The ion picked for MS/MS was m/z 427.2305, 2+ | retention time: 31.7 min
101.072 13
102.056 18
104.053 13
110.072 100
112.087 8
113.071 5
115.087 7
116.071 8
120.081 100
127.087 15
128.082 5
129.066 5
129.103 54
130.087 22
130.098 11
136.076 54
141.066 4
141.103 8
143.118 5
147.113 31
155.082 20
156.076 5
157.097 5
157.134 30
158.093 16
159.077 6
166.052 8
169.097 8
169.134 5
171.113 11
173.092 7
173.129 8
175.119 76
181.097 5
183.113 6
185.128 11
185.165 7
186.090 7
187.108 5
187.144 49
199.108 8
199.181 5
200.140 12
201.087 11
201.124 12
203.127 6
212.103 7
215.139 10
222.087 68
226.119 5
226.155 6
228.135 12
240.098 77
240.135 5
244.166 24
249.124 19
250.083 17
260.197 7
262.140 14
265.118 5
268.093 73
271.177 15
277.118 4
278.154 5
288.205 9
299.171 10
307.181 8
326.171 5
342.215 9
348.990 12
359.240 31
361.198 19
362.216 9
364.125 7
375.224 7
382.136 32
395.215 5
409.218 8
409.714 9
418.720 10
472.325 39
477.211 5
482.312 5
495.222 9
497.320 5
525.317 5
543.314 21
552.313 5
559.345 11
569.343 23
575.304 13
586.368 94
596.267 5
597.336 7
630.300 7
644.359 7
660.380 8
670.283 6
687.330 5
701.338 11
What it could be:
1. DHELALR, 90%
Theoretical neutral mass: 852.4454 Da
Mass error: +1.3 ppm
Explained intensity: 23%
Bonds covered: 4 of 6
Protein match: Myosin heavy chain 95F (jar, Q01989)
Observed mass: 852.446 Da
Stretches of unproven order: D1-E3
Peak identities:
m/z 110.07: imm H
m/z 175.12: y1
m/z 472.33: y4
m/z 382.14: b3
m/z 359.24: y3
m/z 102.06: imm E
m/z 158.09: y1-NH3
m/z 271.18: y2-NH3
m/z 418.72: precursor-NH3^2
m/z 288.21: y2
m/z 342.22: y3-NH3
m/z 495.22: b4
m/z 112.09: imm R-NH3
m/z 364.13: b3-H2O
m/z 477.21: b4-H2O

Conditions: The sample was taken from Drosophila melanogaster. Protein digestion was performed with trypsin. Run on Q Exactive, fragmented with HCD.